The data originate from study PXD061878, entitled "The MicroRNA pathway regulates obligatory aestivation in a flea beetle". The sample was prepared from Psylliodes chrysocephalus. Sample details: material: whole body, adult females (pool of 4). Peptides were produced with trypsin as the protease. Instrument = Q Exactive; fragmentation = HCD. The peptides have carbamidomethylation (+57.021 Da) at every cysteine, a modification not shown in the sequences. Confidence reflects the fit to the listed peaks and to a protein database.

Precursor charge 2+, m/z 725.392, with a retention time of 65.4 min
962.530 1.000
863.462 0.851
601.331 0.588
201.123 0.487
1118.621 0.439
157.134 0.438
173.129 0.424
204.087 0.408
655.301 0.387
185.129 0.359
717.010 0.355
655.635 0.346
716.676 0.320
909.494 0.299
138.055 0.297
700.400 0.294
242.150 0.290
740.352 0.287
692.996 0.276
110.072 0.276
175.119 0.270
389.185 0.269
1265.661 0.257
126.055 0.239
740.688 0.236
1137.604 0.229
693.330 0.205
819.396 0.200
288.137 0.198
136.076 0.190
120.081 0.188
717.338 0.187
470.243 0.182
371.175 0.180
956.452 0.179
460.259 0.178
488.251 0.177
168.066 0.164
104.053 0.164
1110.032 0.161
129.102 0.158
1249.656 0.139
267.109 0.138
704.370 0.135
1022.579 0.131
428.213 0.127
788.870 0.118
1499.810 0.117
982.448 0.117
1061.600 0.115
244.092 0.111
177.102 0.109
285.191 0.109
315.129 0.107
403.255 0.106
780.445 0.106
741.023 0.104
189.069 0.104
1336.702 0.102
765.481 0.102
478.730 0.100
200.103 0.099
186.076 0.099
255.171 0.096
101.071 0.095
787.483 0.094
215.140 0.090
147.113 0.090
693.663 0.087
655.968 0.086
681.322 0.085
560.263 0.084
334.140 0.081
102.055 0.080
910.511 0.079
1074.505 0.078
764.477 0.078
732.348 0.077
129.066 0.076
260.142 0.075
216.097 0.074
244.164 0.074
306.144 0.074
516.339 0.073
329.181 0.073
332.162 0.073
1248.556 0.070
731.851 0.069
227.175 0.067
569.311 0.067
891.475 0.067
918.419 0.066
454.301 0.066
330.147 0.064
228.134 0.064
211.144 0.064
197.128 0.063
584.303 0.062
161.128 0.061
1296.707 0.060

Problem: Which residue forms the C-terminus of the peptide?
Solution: Arginine, written R.

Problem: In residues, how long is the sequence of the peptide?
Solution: Peptide length = 13 residues.

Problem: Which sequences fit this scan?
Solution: SLMGVVYVPLTDR [0.99]

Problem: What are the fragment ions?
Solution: 104.053 is M immonium, 136.076 is Y immonium, 173.129 is a2, 175.119 is y1, 201.123 is b2, 288.137 is int MGV, 332.162 is b3, 371.175 is b4-H2O, 389.185 is b4, 460.259 is a5, 470.243 is b5-H2O, 488.251 is b5, 569.311 is b6-H2O, 584.303 is y5-NH3, 601.331 is y5, 700.400 is y6, 863.462 is y7, 962.530 is y8, 1061.600 is y9, 1118.621 is y10, 1249.656 is y11

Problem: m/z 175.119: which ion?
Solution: Assignment for m/z 175.119: y1, i.e. the last residue (R), charge 1+.

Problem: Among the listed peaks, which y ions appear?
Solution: y1, y5, y6, y7, y8, y9, y10 and y11.

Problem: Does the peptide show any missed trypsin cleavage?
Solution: The peptide contains none.